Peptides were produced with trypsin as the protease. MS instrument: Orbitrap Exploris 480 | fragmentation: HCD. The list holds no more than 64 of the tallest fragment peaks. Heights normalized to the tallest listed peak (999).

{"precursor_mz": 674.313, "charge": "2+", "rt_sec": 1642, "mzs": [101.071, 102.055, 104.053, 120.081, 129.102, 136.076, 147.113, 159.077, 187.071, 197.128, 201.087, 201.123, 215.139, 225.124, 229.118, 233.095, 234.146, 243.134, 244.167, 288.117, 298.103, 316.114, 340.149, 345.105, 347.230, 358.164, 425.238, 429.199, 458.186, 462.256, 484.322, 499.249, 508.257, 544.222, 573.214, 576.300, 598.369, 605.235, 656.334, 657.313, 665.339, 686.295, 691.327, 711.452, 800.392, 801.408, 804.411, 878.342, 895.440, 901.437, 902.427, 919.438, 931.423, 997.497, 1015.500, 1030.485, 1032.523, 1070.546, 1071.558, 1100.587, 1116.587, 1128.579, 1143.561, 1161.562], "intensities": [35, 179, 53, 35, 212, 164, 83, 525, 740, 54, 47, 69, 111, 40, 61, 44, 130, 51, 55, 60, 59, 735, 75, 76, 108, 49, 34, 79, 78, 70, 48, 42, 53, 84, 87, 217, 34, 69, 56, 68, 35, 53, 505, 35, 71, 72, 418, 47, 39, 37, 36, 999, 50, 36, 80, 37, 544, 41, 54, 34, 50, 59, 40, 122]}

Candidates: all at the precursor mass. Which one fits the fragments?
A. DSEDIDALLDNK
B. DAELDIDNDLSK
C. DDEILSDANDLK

B, i.e. DAELDIDNDLSK. Count of matched b and y ions: 1 for A, 15 for B and 1 for C.

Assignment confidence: 0.90
Assigned peaks:
ion	m/z
Imm-E	102.055
y1-H2O	129.102
y1	147.113
a2	159.077
b2	187.071
internal-AE	201.087
internal-LS	201.123
internal-EL-CO	215.139
internal-EL-H2O	225.124
internal-LD	229.118
y2	234.146
internal-EL	243.134
a3	288.117
b3-H2O	298.103
b3	316.114
internal-ELD-H2O	340.149
internal-DND	345.105
y3	347.230
internal-ELD	358.164
b4	429.199
internal-DIDN	458.186
y4	462.256
y9-NH3++	508.257
b5	544.222
y5	576.300
b6	657.313
y6	691.327
y7	804.411
y8	919.438
y9-NH3	1015.500
y9	1032.523
y10-H2O	1143.561
y10	1161.562